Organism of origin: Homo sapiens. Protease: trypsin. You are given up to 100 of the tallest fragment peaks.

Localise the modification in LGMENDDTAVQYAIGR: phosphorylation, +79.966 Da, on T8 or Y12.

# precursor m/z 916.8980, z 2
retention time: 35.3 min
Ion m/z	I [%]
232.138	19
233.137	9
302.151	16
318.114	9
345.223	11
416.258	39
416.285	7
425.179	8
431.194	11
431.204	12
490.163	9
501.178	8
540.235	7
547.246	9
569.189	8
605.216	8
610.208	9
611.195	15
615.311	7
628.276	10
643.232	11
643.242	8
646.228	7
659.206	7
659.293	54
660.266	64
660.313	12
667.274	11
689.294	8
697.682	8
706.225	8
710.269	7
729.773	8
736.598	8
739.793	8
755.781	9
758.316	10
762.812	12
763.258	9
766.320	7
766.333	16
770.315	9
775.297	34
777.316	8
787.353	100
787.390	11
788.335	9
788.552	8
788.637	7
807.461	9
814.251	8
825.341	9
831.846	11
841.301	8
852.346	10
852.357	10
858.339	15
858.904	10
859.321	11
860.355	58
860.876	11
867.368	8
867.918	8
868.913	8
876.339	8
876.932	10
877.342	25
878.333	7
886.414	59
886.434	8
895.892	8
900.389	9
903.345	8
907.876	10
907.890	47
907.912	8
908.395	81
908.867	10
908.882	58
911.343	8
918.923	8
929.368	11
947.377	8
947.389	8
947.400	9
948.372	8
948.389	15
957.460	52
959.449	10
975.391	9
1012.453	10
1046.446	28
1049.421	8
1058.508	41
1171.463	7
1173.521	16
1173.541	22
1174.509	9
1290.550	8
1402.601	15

The modification sits at Y12, so the peptide is LGMENDDTAVQY(+79.97)AIGR. Localization to Y12 is in line with y5 at 659.293, y6 at 787.353 and y7 at 886.414; localization to T8 is not.

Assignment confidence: 0.99
Peak identities:
- y2, 232.138
- b3, 302.151
- internal GME, 318.114
- y3, 345.223
- y4, 416.258
- b4, 431.194
- internal MEND, 490.163
- b6-NH3, 643.242
- y5, 659.293
- b6, 660.266
- y13^2, 766.320
- y6-NH3, 770.315
- b7, 775.297
- y6, 787.353
- y14^2, 831.846
- b8-H2O, 858.339
- b8-NH3, 859.321
- y15^2, 860.355
- precursor-H3PO4^2, 867.918
- b8, 876.339
- y7, 886.414
- precursor-H2O^2, 907.890
- precursor-NH3^2, 908.395
- b9-H2O, 929.368
- b9, 947.377
- b9 13C, 948.372
- y8, 957.460
- b10, 1046.446
- y9, 1058.508
- y10, 1173.521
- b11, 1174.509
- y12, 1402.601